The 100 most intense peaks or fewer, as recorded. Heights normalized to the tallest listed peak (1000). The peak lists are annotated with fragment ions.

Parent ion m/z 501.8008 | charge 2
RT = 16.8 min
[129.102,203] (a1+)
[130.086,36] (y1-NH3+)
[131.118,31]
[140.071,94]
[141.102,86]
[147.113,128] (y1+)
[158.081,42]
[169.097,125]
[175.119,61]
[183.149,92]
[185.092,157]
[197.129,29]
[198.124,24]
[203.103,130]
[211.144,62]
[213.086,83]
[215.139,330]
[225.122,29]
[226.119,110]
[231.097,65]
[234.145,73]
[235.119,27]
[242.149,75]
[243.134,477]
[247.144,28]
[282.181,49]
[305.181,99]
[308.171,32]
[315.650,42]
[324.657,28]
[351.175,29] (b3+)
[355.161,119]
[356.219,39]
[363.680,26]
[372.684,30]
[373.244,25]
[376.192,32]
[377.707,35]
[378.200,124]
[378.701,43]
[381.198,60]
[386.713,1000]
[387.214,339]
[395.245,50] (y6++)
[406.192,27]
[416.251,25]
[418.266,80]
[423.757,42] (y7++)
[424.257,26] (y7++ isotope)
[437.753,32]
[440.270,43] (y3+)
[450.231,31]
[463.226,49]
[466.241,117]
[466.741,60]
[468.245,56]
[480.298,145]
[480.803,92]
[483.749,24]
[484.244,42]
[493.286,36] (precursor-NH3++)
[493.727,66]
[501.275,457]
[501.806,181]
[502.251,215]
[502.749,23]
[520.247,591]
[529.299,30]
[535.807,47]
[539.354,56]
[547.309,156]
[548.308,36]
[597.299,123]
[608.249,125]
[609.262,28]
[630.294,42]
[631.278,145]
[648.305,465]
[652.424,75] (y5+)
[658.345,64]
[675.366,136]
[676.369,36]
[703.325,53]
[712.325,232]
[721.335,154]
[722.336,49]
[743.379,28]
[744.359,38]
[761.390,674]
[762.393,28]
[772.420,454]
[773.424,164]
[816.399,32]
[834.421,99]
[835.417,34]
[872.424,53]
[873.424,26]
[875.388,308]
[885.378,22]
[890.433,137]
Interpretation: (carb)-LGHLVHRK
Certainty: 0.30
Also possible: something else (0.70)
Measured neutral mass: 1001.587 Da

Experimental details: The sample originates from Mus musculus. The sample: material: liver; time: adult; extract: 80S ribosome (monosome) proteins. Digestion was done with trypsin. The spectra come from Orbitrap Fusion Lumos, and fragmentation was by HCD.